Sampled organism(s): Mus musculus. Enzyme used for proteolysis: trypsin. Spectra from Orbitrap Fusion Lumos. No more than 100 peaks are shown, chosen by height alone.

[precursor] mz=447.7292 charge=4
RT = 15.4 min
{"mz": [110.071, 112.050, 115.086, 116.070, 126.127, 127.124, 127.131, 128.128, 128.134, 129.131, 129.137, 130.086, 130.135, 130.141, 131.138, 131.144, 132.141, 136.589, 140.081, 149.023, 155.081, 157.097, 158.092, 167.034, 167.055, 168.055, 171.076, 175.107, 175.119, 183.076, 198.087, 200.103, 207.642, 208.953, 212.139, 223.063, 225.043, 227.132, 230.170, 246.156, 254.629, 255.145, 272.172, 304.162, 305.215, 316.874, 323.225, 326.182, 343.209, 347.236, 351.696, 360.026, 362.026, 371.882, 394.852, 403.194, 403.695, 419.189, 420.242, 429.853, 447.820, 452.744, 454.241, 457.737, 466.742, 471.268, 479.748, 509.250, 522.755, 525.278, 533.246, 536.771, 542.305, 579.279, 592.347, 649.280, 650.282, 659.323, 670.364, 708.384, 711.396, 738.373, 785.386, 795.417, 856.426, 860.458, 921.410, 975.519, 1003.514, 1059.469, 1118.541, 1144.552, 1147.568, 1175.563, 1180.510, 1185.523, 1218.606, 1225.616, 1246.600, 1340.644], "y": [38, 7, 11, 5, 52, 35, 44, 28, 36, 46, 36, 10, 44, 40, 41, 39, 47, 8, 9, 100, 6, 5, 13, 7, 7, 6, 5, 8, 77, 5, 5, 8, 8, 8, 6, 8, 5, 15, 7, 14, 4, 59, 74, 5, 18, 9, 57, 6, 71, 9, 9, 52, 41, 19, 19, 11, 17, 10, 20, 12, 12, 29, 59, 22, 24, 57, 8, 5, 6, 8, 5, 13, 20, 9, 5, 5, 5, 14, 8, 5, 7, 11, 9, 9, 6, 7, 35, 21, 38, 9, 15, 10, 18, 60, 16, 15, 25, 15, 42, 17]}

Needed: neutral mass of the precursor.
In daltons, 1786.888, from (m/z − 1.00728) × 4.

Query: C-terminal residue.
R, that is, arginine.

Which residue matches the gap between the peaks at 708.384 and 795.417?
The gap comes to 87.033. The residue that fits is serine (S), residue mass 87.032.

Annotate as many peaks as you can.
  110.071 imm. H
  126.127 reporter ion
  127.124 reporter ion
  127.131 reporter ion
  128.128 reporter ion
  128.134 reporter ion
  129.131 reporter ion
  129.137 reporter ion
  130.135 reporter ion
  130.141 reporter ion
  131.138 reporter ion
  131.144 reporter ion
  132.141 reporter ion
  136.589 y2++
  158.092 y1-NH3+
  175.119 y1+
  200.103 int AQ
  255.145 y2-NH3+
  272.172 y2+
  305.215 intact tag
  326.182 y3-NH3+
  343.209 y3+
  454.241 y4-NH3+
  457.737 b6-H2O++
  466.742 b6++
  471.268 y4+
  525.278 y5-NH3+
  542.305 y5+
  579.279 b9-H2O++
  659.323 b11++
  670.364 y7+
  708.384 b4+
  785.386 y8+
  795.417 b5+
  856.426 y9+
  975.519 a7+
  1003.514 b7+
  1118.541 b8+
  1147.568 a9+
  1175.563 b9+
  1218.606 a10+
  1246.600 b10+

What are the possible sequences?
#1 [TMTpro]-TTNSSHAN[Deamidated]GAAQAPR	99%